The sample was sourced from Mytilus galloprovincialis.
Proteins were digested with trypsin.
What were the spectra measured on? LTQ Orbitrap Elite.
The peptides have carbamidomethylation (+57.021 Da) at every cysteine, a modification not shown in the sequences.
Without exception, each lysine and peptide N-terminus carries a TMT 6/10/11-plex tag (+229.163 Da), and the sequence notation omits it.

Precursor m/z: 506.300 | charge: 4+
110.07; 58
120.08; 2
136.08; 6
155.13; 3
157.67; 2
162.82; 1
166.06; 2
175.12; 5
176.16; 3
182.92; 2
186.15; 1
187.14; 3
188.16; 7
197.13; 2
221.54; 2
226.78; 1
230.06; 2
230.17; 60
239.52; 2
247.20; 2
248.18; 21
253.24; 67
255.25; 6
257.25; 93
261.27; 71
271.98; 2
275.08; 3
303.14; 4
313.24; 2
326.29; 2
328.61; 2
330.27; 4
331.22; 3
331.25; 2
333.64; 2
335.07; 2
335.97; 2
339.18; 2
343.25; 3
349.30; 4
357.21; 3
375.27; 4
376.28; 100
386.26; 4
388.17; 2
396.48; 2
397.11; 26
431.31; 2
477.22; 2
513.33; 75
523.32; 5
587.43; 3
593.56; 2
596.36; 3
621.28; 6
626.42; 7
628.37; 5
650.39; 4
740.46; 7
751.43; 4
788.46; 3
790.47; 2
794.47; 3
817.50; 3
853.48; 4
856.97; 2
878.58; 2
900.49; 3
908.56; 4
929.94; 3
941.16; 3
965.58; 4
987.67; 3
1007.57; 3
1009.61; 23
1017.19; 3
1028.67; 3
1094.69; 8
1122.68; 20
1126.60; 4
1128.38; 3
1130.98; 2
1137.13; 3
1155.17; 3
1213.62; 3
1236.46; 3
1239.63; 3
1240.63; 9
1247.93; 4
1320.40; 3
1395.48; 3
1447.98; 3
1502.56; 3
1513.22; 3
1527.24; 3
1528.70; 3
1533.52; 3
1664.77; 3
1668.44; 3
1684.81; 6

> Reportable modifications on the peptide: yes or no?
No, none.

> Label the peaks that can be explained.
376.28 [y1+ +K], 513.33 [y2+ +H], 626.42 [y3+ +L], 740.46 [y4+ +N], 900.49 [y5+ +C], 587.43 [b1+ +K], 908.56 [b4+ +YGT], 1009.61 [b5+ +T], 1122.68 [b6+ +L], 1094.69 [a6+], 388.17 [internal LCN], 110.07 [Imm-H], 136.08 [Imm-Y], 230.17 [whole tag]

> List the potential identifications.
KYGTTLCNLHK
Est. probability: 99%